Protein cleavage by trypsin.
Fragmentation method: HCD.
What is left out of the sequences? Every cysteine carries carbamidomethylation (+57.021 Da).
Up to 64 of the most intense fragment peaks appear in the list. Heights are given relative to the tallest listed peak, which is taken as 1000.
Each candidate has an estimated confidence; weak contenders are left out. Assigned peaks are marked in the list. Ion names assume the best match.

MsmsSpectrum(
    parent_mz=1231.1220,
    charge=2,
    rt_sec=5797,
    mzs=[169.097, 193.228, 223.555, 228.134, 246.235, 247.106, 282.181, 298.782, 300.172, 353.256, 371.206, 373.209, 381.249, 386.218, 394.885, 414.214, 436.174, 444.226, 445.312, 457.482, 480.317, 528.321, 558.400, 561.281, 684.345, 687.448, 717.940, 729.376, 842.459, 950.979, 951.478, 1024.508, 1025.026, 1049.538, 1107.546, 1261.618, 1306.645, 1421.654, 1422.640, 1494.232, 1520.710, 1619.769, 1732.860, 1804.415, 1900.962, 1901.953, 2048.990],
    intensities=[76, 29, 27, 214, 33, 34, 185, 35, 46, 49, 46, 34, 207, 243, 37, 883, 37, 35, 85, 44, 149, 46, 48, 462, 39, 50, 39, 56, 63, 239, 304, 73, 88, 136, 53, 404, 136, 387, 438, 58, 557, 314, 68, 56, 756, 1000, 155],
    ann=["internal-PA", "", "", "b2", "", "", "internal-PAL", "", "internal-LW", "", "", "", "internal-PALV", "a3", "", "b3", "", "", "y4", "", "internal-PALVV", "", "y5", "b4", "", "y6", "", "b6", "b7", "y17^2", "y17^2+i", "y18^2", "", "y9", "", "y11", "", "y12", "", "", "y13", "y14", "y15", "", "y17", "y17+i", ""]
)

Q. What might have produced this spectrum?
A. [Carbamyl]-ALWFPALVVCPDCSDEIAVKK - 99%

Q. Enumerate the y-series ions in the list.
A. y4, y5, y6, y9, y11, y12, y13, y14, y15, y17 and y18.

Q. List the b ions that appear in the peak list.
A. b2, b3, b4, b6 and b7.